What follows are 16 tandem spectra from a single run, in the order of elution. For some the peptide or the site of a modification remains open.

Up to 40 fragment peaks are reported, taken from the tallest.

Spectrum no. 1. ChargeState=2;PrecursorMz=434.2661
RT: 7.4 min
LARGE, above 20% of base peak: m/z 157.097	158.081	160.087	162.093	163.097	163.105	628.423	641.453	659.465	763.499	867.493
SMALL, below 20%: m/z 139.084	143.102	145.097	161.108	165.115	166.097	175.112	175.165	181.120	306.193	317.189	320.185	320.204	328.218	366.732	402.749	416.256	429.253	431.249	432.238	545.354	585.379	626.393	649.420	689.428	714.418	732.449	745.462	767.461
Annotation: -
Peptide call: unidentified

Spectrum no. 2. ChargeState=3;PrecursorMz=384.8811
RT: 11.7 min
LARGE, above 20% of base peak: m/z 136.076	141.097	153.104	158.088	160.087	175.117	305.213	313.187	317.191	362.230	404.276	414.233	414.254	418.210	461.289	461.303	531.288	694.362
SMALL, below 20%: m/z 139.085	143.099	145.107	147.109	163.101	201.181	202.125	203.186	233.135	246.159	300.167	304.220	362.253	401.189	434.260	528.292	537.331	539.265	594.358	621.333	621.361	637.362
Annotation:
175.12	y1 +R
418.21	y3 +NE
531.29	y4 +I
694.36	y5 +Y
362.23	b1 +(itraq8)-G
594.36	a3
136.08	immonium Y
305.21	whole tag
Peptide call: (itraq8)-GPYINER (favoured)

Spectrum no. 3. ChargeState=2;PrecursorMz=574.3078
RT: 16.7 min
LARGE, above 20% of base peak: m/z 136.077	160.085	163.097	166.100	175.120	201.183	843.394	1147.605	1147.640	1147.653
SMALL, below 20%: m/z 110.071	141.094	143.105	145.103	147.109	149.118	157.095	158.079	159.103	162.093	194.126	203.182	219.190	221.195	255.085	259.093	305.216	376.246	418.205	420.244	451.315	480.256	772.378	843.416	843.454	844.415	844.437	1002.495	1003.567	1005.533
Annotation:
175.12	y1 +R
480.26	y4 +SAF
772.38	y6 +YE
376.25	b1 +(itraq8)-A
1147.61	precursor
136.08	immonium Y
Peptide call: (itraq8)-AYESAFR (outside chance)

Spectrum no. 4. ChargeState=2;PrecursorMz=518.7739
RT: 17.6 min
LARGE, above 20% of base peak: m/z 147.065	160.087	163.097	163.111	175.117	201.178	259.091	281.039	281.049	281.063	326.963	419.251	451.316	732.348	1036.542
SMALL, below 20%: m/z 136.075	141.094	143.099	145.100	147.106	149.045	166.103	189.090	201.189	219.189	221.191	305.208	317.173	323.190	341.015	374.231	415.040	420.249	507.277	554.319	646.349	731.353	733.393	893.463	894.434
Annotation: -
Peptide call: no reliable match

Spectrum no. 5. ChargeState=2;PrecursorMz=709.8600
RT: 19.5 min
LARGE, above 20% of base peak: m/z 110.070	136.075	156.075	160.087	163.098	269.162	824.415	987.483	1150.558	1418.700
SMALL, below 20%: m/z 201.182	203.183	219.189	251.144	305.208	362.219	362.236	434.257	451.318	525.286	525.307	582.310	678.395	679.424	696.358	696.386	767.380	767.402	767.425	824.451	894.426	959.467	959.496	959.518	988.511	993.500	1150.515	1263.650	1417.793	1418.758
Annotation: -
Peptide call: unidentified

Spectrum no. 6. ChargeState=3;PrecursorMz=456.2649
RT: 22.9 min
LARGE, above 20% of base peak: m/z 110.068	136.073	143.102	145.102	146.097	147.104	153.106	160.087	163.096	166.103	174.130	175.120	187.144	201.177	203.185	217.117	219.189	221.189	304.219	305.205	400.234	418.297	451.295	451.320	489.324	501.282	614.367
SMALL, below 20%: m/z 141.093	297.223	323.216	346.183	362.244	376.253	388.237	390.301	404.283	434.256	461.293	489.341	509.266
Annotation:
175.12	y1 +R
400.23	y3 +PQ
501.28	y4 +T
614.37	y5 +L
418.30	b1 +(itraq8)-I
489.34	b2 +A
390.30	a1
Peptide call: (itraq8)-IAYTLTPQR (uncertain)

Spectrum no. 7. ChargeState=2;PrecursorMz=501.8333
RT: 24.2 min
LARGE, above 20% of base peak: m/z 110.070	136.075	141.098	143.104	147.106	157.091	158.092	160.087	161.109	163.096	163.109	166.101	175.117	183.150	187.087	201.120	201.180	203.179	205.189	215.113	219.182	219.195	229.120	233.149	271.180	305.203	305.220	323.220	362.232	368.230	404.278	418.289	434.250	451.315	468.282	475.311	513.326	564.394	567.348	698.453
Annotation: -
Peptide call: unassigned

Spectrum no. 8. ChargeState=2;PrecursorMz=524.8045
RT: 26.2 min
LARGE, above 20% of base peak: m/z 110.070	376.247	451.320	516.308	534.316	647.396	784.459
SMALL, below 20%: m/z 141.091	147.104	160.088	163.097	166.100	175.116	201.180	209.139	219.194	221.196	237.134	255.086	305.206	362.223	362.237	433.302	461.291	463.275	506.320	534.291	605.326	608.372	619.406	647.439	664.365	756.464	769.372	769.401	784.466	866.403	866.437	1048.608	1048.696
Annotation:
376.25	b1 +(itraq8)-A
463.28	b2 +S
534.32	b3 +A
647.40	b4 +L
784.46	b5 +H
516.31	b3-H2O
506.32	a3
619.41	a4
756.46	a5
1048.61	precursor
209.14	int(HV-CO)
237.13	int(HV)
110.07	immonium H
Peptide call: (itraq8)-ASALHVF (uncertain)

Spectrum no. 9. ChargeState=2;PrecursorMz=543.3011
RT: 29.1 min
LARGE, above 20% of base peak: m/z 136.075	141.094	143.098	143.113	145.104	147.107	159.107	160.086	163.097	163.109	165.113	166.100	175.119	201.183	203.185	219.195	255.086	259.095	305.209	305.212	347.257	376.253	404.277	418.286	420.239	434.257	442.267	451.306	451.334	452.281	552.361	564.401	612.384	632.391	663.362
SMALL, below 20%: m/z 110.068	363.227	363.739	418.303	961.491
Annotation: -
Peptide call: no peptide assigned

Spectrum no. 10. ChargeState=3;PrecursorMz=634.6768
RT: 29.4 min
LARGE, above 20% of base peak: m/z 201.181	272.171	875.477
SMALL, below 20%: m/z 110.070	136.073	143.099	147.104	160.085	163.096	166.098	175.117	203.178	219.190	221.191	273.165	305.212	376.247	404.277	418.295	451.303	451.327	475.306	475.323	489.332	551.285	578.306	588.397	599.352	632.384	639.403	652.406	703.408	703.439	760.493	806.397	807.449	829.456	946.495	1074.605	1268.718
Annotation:
175.12	y1 +R
272.17	y2 +P
599.35	y5 +VID
829.46	y7 +MV
376.25	b1 +(itraq8)-A
475.32	b2 +V
588.40	b3 +L
703.44	b4 +D
305.21	whole tag
Peptide call: (itraq8)-AVLDNGAQMVVIDPR (favoured)

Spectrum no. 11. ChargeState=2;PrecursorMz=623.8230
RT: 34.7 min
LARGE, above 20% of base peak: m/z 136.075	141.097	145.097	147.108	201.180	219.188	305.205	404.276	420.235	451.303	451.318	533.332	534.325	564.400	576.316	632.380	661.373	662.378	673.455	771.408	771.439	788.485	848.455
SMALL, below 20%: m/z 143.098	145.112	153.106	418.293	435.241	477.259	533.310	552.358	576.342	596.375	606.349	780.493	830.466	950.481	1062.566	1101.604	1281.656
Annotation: -
Peptide call: unidentified

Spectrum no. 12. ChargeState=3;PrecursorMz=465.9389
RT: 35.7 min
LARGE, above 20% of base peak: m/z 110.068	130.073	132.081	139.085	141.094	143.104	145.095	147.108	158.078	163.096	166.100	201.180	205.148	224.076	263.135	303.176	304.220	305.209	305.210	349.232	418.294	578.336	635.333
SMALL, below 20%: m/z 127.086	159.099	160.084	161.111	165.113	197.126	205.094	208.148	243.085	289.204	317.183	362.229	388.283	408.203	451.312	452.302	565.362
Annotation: -
Peptide call: no peptide assigned

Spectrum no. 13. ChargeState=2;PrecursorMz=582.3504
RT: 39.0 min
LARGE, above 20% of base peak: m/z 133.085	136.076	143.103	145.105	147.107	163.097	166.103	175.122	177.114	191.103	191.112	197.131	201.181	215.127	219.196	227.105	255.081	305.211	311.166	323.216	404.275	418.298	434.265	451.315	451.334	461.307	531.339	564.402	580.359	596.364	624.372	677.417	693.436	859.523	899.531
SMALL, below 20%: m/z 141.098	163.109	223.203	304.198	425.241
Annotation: -
Peptide call: no reliable match

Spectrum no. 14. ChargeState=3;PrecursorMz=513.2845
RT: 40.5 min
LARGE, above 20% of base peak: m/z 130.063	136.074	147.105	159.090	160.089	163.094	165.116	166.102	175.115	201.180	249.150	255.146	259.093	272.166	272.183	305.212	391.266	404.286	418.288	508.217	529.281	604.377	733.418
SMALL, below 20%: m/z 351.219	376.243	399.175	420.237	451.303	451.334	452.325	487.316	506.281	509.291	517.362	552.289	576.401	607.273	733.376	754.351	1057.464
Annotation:
272.17	y2 +PR
529.28	y5 +AAD
418.29	b1 +(itraq8)-I
604.38	b2 +W
733.42	b3 +E
255.15	y2-NH3
136.07	immonium Y
159.09	immonium W
305.21	whole tag
Peptide call: (itraq8)-IWEYLAADPR (outside chance)

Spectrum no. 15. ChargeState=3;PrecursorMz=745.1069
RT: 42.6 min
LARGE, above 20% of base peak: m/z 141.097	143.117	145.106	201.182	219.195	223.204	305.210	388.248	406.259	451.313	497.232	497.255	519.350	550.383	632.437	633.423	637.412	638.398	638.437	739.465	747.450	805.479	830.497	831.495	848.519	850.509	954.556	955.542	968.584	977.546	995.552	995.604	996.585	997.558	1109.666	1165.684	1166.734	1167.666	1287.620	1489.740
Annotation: -
Peptide call: none found

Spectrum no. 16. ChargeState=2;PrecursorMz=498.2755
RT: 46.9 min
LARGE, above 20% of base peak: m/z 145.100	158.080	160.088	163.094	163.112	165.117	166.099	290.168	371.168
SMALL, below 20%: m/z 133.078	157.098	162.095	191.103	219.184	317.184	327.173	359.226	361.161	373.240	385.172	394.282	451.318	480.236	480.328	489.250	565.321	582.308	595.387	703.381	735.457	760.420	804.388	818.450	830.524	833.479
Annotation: -
Peptide call: none found

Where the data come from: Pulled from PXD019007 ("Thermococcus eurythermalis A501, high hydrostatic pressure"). Derived from Thermococcus eurythermalis. Quantitative proteomics of the hyperthermophilic, piezophilic archaeon Thermococcus eurythermalis A501 under extreme stresses, here high hydrostatic pressure. Cells grown at 40 MPa (at 85°C and 95°C) were compared with the optimal condition (85°C, pH 7, 2.3% NaCl, 10 MPa), using quadruplicate cultures and 8-plex iTRAQ labelling. Sample conditions: strain: A501; material: cells; medium: Thermococcales rich medium; genome: CP008887-CP008888. The protein sample was treated with trypsin for digestion. Instrument for these spectra: TripleTOF 5600.